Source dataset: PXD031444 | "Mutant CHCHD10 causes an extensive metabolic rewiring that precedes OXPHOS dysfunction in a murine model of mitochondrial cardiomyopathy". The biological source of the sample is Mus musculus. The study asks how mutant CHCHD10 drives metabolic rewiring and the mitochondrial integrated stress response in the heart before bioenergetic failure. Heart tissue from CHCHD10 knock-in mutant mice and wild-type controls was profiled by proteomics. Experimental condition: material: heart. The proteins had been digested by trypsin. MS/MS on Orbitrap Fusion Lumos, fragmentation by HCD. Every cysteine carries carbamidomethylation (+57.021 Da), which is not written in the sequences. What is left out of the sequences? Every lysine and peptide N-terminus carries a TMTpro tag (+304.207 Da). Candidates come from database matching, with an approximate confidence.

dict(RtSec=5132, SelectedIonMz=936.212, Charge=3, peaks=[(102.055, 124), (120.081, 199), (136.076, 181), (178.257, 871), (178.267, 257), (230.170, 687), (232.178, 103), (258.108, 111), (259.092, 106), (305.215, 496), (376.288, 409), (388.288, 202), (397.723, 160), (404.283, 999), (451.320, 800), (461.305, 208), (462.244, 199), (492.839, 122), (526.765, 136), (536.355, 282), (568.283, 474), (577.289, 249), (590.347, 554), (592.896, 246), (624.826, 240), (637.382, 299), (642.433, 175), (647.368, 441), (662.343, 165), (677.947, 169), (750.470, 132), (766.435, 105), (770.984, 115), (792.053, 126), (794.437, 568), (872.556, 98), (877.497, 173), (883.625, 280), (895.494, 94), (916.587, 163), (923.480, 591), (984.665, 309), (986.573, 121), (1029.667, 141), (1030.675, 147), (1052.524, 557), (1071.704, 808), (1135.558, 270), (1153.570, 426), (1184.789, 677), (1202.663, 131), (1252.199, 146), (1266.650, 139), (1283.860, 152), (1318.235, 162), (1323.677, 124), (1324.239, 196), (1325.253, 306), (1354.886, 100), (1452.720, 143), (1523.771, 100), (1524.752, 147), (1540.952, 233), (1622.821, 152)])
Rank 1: VGEGFEETLGEAVISTKK - low, 45%; VGEGFEETLGEAVLSTKK - low, 45%
Explained peaks under the best match: b1 at 404.283, y4 at 1071.704, y1 at 451.320, y5 at 1184.789, b6 at 923.480, b5 at 794.437, b7 at 1052.524, b3 at 590.347, cleaved tag at 305.215, b4 at 647.368, b8 at 1153.570, a1 at 376.288, y3 at 984.665, y4 2+ at 536.355, y2 at 883.625, b8-H2O at 1135.558, y5 2+ at 592.896, y9 at 1540.952, b2 at 461.305, Imm-F at 120.081, y6 2+ at 642.433, y7 2+ at 677.947, b13 at 1622.821, y6 at 1283.860, b11 at 1452.720, b9 at 1266.650, b10 at 1323.677, Imm-E at 102.055, y3 2+ at 492.839, y9 2+ at 770.984, internal GEA at 258.108, internal EE at 259.092, y7 at 1354.886